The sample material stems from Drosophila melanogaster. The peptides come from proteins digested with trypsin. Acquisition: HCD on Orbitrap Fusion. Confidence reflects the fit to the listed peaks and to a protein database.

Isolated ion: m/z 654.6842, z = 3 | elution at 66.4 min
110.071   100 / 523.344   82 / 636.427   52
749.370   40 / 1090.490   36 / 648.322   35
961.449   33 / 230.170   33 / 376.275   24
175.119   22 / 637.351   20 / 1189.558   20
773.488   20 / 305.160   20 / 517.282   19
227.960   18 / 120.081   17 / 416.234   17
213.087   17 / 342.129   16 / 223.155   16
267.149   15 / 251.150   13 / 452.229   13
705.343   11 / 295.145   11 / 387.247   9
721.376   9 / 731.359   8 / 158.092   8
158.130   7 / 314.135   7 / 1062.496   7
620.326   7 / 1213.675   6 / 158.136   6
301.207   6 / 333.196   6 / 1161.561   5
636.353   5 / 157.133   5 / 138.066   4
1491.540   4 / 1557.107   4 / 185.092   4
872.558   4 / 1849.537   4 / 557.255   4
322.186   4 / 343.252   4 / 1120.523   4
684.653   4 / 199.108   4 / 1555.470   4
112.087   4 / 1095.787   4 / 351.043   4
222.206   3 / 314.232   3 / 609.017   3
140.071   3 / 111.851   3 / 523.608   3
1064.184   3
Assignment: [+229.1629]-ADTMTPDEVHLFK[+229.1629] (99%)
Modifications: a TMT 6/10/11-plex tag on the N-terminus and a TMT 6/10/11-plex tag on K13
Elemental formula: C82[13C]8H142N18[15N]2O26S
Monoisotopic mass: 1961.0334 Da
Precursor mass error: -1.3 ppm
Explained intensity: 73%
Backbone bonds with an ion: 11 of 12
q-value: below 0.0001
Taxon: Drosophila melanogaster
Residues whose order the peaks leave open: P6-D7
Annotation: 110.07 is imm. H; 523.34 is y2; 636.43 is y3; 749.37 is b5; 1090.49 is b8; 648.32 is b4; 961.45 is b7; 230.17 is whole tag; 376.28 is y1; 1189.56 is b9; 773.49 is y4; 517.28 is b3; 120.08 is imm. F; 416.23 is b2; 213.09 is int PD; 342.13 is int PDE; 223.16 is int HL-CO; 251.15 is int HL; 387.25 is y4++; 721.38 is a5; 731.36 is b5-H2O; 314.14 is int TPD; 1062.50 is a8; 620.33 is a4; 1213.68 is y8; 301.21 is b1; 1161.56 is a9; 185.09 is int PD-CO; 872.56 is y5; 199.11 is int TP